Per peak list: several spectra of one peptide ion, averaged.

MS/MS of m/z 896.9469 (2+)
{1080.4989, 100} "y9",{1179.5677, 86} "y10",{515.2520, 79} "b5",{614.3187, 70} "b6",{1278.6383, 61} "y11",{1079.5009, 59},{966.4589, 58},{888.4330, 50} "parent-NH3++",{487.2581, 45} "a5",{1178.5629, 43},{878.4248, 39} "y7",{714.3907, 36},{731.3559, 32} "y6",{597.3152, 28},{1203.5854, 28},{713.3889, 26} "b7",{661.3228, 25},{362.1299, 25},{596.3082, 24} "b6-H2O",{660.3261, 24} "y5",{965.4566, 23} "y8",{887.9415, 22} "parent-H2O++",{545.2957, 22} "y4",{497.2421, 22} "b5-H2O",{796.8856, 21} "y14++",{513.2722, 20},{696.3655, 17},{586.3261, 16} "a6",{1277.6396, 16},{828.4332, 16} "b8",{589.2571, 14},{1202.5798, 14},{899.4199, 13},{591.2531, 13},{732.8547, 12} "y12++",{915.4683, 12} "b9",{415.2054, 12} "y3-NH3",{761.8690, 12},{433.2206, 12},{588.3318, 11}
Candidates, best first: {"VTAGWVVN[Deamidated]SFADLEQR": 0.99}
Theoretical neutral mass: 1791.8792 Da | Share of listed intensity explained: 65%

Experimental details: Species sampled: Zea mays. The fragmentation method was CID.